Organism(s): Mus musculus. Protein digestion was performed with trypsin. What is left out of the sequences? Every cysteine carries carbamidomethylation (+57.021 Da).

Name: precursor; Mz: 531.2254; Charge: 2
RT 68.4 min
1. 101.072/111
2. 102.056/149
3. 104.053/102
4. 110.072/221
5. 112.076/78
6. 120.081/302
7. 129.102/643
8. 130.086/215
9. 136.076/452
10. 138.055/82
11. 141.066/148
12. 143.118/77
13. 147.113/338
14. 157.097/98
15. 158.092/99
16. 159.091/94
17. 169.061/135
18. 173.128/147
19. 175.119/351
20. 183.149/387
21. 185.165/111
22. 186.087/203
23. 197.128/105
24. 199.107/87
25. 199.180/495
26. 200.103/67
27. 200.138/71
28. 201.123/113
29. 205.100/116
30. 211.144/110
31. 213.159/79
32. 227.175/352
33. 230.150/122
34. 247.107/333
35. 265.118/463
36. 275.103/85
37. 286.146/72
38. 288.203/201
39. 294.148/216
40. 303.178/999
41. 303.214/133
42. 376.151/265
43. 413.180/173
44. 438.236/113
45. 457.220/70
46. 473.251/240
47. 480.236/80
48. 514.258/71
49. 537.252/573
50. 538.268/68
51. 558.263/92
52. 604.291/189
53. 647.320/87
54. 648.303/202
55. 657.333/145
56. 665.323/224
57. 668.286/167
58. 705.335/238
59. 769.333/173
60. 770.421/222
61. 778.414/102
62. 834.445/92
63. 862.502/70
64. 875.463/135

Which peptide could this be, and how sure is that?
EYTMGWM(ox)K
Conf.: almost certain, 99%

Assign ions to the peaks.
147.113 -> y1, 294.148 -> y2, 480.236 -> y3, 537.252 -> y4, 668.286 -> y5, 769.333 -> y6, 129.102 -> y1-H2O, 130.086 -> y1-NH3, 230.150 -> y2-CH4SO, 473.251 -> y4-CH4SO, 604.291 -> y5-CH4SO, 705.335 -> y6-CH4SO, 275.103 -> b2-H2O, 376.151 -> b3-H2O, 102.056 -> a1, 265.118 -> a2, 104.053 -> imm(M), 136.076 -> imm(Y), 159.091 -> imm(W)

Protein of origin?
NAD-dependent protein deacetylase sirtuin-2 (Sirt2, Q8VDQ8), residues 203 to 210.

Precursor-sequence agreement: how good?
Error +0.4 ppm vs. calculated m/z 531.2252.

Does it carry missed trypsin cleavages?
Missed cleavages: none.